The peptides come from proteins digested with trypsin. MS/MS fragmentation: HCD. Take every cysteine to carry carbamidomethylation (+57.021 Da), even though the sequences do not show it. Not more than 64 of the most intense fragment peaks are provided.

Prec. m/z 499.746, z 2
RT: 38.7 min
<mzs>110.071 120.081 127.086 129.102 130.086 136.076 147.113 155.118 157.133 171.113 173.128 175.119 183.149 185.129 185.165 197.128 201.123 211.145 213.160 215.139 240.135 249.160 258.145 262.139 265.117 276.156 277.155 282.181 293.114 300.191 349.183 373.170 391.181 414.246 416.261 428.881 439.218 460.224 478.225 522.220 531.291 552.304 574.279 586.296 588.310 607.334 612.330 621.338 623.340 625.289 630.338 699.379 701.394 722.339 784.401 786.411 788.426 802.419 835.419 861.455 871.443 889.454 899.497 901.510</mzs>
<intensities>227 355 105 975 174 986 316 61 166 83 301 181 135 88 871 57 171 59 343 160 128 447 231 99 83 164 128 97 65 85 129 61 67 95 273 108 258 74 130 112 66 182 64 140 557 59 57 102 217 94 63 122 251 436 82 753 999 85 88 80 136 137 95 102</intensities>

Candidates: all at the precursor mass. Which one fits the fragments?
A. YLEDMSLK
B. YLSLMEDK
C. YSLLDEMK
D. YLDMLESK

Option: B; peptide: YLSLMEDK. Matched b and y ions per candidate: 4 for A, 7 for B, 3 for C and 4 for D.

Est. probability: 99%
Assignments:
136.076	Imm-Y
129.102	y1-H2O
249.160	a2
722.339	y6
147.113	y1
130.086	y1-NH3
277.155	b2
522.220	y4
262.139	y2
835.419	y7
391.181	y3
373.170	y3-H2O